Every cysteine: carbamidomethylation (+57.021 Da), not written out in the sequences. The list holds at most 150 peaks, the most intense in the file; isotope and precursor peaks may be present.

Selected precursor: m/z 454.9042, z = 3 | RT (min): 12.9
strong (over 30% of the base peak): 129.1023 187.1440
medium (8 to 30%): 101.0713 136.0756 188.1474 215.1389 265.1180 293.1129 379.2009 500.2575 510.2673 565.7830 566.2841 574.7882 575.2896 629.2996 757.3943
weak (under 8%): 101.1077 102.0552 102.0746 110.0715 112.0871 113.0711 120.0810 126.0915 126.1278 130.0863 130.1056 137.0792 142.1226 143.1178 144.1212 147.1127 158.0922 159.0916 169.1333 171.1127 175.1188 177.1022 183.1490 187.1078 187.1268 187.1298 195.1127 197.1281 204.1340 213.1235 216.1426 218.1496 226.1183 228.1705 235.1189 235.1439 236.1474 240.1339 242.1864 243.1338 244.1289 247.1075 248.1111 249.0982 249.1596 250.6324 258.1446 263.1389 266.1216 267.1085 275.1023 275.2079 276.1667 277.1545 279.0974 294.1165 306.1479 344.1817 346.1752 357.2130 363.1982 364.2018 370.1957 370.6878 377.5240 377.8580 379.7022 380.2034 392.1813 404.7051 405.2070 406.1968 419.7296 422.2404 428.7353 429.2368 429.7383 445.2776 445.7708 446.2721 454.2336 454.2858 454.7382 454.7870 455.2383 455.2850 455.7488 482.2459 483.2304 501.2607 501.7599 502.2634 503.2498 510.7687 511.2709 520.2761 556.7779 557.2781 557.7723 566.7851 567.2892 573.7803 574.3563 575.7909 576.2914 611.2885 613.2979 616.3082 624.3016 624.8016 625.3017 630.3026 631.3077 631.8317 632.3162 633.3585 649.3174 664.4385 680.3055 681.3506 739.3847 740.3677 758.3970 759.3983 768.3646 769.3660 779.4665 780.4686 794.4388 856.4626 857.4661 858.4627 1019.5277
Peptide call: TIEYVKEHSTR 0.99
PTMs: none
Molecular formula: C59H95N17O20
Matched intensity: 74%
Bond coverage: 9 of 10
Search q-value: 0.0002
Protein: 3-isopropylmalate dehydratase large subunit (leuC, A3DHI4)
Taxon: Acetivibrio thermocellus
Neutral mass: 1361.691 Da
Ions assigned: a2+ 187.1440 | y9-H2O++ 565.7830 | y6+ 757.3943 | y9++ 574.7882 | y5+ 629.2996 | y4+ 500.2575 | y9++ iso1 575.2896 | internal-EY-CO 265.1180 | y9-H2O++ iso1 566.2841 | b2+ 215.1389 | internal-EY 293.1129 | y6++ 379.2009 | a2+ iso1 188.1474 | y8++ 510.2673 | immonium Y 136.0756 | y6+ iso1 758.3970 | y7++ 428.7353 | y3+ 363.1982 | y7+ 856.4626 | y5+ iso1 630.3026 | y8++ iso1 510.7687 | y1+ 175.1188 | y7++ iso1 429.2368 | immonium H 110.0715 | internal-YV-CO 235.1439 | y9++ iso2 575.7909 | y4+ iso1 501.2607 | y6++ iso1 379.7022 | y9-H2O++ iso2 566.7851 | y7+ iso1 857.4661 | internal-VK 228.1705 | internal-IE 243.1338 | internal-EY-H2O 275.1023 | immonium E 102.0552 | y2+ 276.1667 | internal-EY-CO iso1 266.1216 | y5+ iso2 631.3077 | internal-EYV 392.1813 | y6-NH3++ 370.6878 | y8++ iso2 511.2709 | y6+ iso2 759.3983 | y7++ iso2 429.7383 | b2+ iso1 216.1426 | internal-EY iso1 294.1165 | y6++ iso2 380.2034 | y4+ iso2 502.2634 | y4++ 250.6324 | b2-H2O+ 197.1281 | y5-H2O+ 611.2885 | y6-NH3+ 740.3677 | y3+ iso1 364.2018 | y8+ 1019.5277 | internal-KE 258.1446 | internal-YV 263.1389 | y5-H2O++ 306.1479 | internal-KE-H2O 240.1339 | b3+ 344.1817 | internal-EH 267.1085 | internal-IEY 406.1968 | immonium R-NH3 112.0871 | immonium K 101.1077 | y4-H2O+ 482.2459 | y7+ iso2 858.4627 | internal-EYVK 520.2761 | y7-H2O++ 419.7296 | y9++ iso3 576.2914 | y6-H2O++ 370.1957 | internal-EH-H2O 249.0982 | internal-YV-CO iso1 236.1474 | y4-NH3+ 483.2304 | y3-NH3+ 346.1752 | y5+ iso3 632.3162 | y9-H2O++ iso3 567.2892 | y6-H2O+ 739.3847 | immonium Y iso1 137.0792 | y1-NH3+ 158.0922 | internal-VKE 357.2130

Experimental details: Experimental condition: organism: SEM1b microbial consortium (Ruminiclostridium thermocellum, Coprothermobacter proteolyticus, Methanothermobacter thermautotrophicus and others); material: cells from culture; medium: spruce cellulose medium; time: 23 h. The sample was digested using trypsin. Fragment spectra were generated by HCD and measured on Q Exactive.